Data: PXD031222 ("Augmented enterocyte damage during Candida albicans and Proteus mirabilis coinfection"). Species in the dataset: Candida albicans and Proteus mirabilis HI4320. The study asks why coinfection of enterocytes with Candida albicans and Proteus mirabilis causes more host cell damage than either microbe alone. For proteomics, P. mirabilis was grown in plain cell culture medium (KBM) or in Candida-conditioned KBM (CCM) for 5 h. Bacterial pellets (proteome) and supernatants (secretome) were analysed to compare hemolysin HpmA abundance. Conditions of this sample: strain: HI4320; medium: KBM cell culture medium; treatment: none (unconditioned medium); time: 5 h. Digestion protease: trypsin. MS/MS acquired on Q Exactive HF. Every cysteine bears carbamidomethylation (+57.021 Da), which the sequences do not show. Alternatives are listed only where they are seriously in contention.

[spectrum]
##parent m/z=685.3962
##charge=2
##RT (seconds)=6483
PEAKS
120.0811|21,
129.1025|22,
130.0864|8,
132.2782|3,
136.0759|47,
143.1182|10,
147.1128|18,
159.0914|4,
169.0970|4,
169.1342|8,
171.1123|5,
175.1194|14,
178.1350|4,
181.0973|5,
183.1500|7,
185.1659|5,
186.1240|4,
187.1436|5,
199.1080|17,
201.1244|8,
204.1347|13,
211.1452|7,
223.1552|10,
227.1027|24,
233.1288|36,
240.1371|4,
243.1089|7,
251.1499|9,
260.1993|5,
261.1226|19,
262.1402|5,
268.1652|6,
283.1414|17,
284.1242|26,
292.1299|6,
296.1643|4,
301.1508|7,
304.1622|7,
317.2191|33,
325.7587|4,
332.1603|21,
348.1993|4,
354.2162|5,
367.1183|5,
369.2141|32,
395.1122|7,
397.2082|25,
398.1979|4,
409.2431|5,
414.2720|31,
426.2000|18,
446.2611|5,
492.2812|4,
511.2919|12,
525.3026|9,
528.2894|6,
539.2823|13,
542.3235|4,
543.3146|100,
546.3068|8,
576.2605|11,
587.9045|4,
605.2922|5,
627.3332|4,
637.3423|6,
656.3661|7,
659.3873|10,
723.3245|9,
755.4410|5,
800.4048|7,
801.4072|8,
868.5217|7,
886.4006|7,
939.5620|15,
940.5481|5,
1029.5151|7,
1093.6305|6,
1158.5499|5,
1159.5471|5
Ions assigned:
147.1128: y1
204.1347: y2
317.2191: y3
414.2720: y4
542.3235: y5
656.3661: y6
755.4410: y7
868.5217: y8
939.5620: y9
171.1123: b2
268.1652: b3
129.1025: y1-H2O
130.0864: y1-NH3
186.1240: y2-H2O
525.3026: y5-NH3
143.1182: a2
332.1603: int. PYA
136.0759: immonium Y
Call: GLPYALVNQPLGK
Confidence in the match: 99%
Mass error: +1.0 ppm | Share of listed intensity explained: 29% | Cleavages seen: 11 of 12 | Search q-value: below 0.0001 | Observed mass: 1368.778 Da | Residues the ladder does not order: G1-L2